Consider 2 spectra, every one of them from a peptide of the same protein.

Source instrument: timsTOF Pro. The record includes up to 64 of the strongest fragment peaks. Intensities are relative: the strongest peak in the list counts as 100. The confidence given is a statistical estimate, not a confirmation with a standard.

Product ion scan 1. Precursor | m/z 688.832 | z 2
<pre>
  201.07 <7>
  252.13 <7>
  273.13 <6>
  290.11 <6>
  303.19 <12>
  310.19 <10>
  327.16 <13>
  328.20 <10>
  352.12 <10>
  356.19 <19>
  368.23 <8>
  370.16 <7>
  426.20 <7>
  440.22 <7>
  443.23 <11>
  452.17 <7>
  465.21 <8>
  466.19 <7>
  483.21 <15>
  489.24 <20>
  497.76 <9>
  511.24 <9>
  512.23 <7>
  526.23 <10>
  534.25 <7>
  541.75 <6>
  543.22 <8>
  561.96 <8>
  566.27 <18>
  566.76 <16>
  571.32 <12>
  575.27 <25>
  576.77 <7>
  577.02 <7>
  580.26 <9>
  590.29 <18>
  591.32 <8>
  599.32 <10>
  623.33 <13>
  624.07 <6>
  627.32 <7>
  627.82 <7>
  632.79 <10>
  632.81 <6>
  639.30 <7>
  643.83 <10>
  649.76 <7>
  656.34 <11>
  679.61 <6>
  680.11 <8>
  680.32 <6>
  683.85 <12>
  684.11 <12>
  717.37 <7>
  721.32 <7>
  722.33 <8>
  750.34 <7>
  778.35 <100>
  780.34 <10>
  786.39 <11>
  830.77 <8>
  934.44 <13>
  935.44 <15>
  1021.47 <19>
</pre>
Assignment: INQSGVGMTGEAGR - 99%
Labelled peaks: 778.35 [y8], 575.27 [y12++], 489.24 [y5], 356.19 [b3], 1021.47 [y11], 566.27 [y12-H2O++], 590.29 [y6], 566.76 [y12-NH3++], 935.44 [y10 iso1], 483.21 [b5-NH3], 934.44 [y10], 571.32 [a6], 443.23 [b4], 656.34 [b7], 599.32 [b6], 328.20 [a3], 511.24 [y11++], 426.20 [b4-NH3], 721.32 [y7], 639.30 [b7-NH3], 680.32 [precursor-NH3++]

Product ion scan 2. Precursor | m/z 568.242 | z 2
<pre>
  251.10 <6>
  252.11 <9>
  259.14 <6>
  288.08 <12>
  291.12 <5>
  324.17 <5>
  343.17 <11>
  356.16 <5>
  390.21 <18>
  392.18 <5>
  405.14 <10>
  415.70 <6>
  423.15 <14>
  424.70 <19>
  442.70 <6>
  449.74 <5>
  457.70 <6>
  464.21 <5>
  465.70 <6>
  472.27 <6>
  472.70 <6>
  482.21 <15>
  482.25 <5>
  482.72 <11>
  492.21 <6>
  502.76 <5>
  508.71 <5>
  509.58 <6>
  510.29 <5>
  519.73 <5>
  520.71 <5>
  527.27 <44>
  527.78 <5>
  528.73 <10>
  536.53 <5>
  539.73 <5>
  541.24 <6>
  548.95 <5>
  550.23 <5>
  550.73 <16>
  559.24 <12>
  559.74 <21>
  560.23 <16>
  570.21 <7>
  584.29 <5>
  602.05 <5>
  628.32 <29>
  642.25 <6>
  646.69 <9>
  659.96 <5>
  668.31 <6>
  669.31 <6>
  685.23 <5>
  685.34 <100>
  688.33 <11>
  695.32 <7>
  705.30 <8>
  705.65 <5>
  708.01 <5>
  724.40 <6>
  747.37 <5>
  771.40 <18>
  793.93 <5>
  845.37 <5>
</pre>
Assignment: GDDYGTHNTR - 99%
Labelled peaks: 685.34 [y6], 527.27 [y4], 628.32 [y5], 559.74 [precursor-NH3++], 424.70 [y7++], 390.21 [y3], 482.21 [y8++], 288.08 [b3], 559.24 [precursor-H2O++], 343.17 [y6++], 252.11 [HN internal], 259.14 [y2-NH3], 668.31 [y6-NH3], 415.70 [y7-H2O++], 539.73 [y9++]

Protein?
Dehydrin DHN3 (DHN, A0A1S2Z0P8, Cicer arietinum).

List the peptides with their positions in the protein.
INQSGVGMTGEAGR (32-45), GDDYGTHNTR (83-92).

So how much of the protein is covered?
covered=24; length=196 residues; coverage=12%